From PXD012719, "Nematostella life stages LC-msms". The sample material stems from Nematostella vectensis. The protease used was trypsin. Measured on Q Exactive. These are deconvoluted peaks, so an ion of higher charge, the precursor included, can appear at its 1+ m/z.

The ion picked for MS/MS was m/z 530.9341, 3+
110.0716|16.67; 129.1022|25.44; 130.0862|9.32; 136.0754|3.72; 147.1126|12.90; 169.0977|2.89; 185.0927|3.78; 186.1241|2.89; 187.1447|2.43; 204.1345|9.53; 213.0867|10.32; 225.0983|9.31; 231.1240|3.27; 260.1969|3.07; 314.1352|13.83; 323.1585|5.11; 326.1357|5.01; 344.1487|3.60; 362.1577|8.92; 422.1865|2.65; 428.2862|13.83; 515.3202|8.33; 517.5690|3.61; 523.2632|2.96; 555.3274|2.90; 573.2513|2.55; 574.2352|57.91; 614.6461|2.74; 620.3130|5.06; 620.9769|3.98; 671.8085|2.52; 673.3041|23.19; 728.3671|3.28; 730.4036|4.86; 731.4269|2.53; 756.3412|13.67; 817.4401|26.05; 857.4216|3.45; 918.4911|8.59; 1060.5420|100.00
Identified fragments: y1 at 147.1126 | y2 at 260.1969 | y4 at 428.2862 | y5 at 515.3202 | y7 at 730.4036 | y8 at 817.4401 | y9 at 918.4911 | b2 at 225.0983 | b3 at 362.1577 | b5 at 574.2352 | b6 at 673.3041 | y1-H2O at 129.1022 | y1-NH3 at 130.0862 | b3-H2O at 344.1487 | b7-H2O at 756.3412 | b8-H2O++ at 422.1865 | b11-H2O++ at 573.2513 | int PA at 169.0977 | int SP at 185.0927 | int PD at 213.0867 | H immonium at 110.0716
Putative peptide: HSHPDVTSSQSPALK
ID confidence: 0.99
Could also be: none
Calculated mass: 1589.7798 Da
Backbone bonds with an ion: 10 of 14
Protein: Uncharacterized protein (NEMVEDRAFT_v1g246277, A7SMY8)
Precursor neutral mass: 1589.780 Da